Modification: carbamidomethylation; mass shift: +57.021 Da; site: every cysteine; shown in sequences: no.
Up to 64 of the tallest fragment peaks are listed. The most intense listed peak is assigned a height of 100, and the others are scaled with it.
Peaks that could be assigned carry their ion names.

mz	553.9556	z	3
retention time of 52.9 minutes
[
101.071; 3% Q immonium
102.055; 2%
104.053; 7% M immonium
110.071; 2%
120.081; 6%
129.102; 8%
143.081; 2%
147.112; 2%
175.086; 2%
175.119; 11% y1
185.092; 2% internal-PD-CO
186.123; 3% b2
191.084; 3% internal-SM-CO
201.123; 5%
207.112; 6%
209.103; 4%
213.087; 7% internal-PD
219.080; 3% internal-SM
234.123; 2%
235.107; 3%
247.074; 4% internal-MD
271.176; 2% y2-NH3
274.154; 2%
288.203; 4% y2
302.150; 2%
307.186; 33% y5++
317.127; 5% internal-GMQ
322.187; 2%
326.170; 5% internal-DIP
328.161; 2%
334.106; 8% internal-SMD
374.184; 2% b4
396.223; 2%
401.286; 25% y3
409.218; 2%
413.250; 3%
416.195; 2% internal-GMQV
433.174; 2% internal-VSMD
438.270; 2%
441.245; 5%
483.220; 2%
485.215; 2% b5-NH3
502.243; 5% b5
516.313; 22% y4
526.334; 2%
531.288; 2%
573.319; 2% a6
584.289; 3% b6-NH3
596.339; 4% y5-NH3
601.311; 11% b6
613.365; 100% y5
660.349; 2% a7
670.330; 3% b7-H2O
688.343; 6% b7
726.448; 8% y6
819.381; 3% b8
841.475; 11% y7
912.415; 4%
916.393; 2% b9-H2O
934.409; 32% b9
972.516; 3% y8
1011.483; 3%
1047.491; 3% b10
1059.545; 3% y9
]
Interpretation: GKGMQVSMDIPDILR
Est. probability: 0.99
Modified residues: none | Formula: C70H122N20O22S2 | Calculated mass: 1658.8484 Da | Mass error: -2.1 ppm | Explained intensity: 83% | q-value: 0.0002

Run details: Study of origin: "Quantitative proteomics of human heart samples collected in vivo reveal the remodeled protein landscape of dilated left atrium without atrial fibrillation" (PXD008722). Species of origin: Homo sapiens. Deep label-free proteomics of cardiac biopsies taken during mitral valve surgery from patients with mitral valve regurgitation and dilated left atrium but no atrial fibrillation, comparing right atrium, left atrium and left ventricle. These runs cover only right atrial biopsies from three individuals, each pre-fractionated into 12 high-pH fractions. The peptides result from digestion with trypsin. Acquisition details: instrument Q Exactive, fragmentation HCD.